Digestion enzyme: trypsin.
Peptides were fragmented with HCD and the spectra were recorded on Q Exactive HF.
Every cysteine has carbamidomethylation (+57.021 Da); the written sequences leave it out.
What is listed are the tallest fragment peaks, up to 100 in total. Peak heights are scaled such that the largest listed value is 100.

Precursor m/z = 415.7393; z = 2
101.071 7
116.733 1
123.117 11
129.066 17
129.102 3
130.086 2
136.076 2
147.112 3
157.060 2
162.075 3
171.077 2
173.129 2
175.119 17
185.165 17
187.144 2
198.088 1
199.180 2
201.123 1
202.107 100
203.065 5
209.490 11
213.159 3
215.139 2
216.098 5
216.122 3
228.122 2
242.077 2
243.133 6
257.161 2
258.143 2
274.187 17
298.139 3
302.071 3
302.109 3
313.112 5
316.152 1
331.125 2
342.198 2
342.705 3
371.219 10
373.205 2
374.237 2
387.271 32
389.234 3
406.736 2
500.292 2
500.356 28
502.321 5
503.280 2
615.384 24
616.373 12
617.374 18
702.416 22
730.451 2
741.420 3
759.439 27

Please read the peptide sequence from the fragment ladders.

Precursor (2+) at m/z 415.7393: neutral mass 829.464 Da.

y series read C-terminus first; origin at water plus a proton (19.018):
y1 175.119: +156.101 = R
y2 274.187: +99.068 = V
y3 387.271: +113.084 = L/I
y4 500.356: +113.085 = L/I
y5 615.384: +115.028 = D
y6 702.416: +87.032 = S
y7 759.439: +57.023 = G
What is left from the last y ion to MH+: 71.03 = A

b ladder from the N-terminus, baseline proton = 1.007:
b(n) 129.066: +128.059 = perhaps Q, or A + G (order unknown)
b(n) 216.098: +87.032 = S
b(n) 331.125: +115.027 = D

The peptide in the match is AGSDLLVR, at 829.466 Da by calculation. The mass differences alone cannot distinguish L from I.

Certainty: almost certain, 99%
Interpreted peaks:
- 175.119: y1
- 274.187: y2
- 387.271: y3
- 500.356: y4
- 615.384: y5
- 702.416: y6
- 759.439: y7
- 129.066: b2
- 216.098: b3
- 331.125: b4
- 257.161: y2-NH3
- 342.705: y6-H2O^2
- 741.420: y7-H2O
- 371.219: y7-H2O^2
- 198.088: b3-H2O
- 313.112: b4-H2O
- 101.071: a2
- 406.736: precursor-H2O^2
- 185.165: internal LV-CO
- 203.065: internal SD
- 213.159: internal LV
- 298.139: internal SDL-H2O
- 316.152: internal SDL